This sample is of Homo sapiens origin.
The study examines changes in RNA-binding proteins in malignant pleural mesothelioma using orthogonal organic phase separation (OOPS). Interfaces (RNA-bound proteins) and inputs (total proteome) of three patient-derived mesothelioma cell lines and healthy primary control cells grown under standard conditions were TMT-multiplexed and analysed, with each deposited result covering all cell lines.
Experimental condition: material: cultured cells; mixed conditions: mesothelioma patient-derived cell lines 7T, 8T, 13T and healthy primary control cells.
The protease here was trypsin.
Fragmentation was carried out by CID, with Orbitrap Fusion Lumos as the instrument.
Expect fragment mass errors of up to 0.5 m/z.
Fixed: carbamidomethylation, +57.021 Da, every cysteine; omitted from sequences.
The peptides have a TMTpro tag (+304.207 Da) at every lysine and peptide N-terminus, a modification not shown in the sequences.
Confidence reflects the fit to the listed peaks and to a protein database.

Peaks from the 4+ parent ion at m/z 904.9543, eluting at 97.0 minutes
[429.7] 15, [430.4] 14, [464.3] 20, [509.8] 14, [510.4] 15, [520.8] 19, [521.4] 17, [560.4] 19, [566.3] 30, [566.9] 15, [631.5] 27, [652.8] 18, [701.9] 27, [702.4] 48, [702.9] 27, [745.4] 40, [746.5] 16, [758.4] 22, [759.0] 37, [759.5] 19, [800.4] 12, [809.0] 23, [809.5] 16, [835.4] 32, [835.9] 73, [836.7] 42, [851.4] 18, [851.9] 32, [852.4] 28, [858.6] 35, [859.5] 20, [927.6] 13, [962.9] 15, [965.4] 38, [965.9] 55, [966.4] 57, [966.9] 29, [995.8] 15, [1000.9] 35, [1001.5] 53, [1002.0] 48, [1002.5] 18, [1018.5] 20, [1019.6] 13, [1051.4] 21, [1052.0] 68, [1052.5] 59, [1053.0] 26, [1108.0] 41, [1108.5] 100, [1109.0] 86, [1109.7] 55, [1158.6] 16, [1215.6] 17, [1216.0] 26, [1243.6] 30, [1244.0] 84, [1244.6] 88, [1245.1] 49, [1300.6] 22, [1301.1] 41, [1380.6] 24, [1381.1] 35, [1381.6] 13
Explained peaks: 1300.6 y11+, 851.4 y15++, 965.9 y17++, 1000.9 y18++, 1108.0 y20++, 1244.0 y23++, 1380.6 y25++, 560.4 b3+, 631.5 b4+, 745.4 b5+, 858.6 b6+, 1018.5 b7+, 1109.0 b19++, 758.4 y13++ or b12++, 1051.4 y19++ or b18++, 746.5 b5+ iso1, 859.5 b6+ iso1, 1019.6 b7+ iso1
Peptide call: AALANLCIGDVITAIDGENTSNMTHLEAQNR (prob. 90%)
Mods: only the fixed ones
Elemental formula: C144[13C]7H251N43[15N]2O53S2
Matched intensity: 29%
Bond coverage: 12 of 30
From protein: PDZ and LIM domain protein 1 (PDLIM1, O00151)
Position in protein: 39-69
Order taken from the database: A1-L3, G9-V11, I12-T13, I15-D16, G17-N19, S21-R31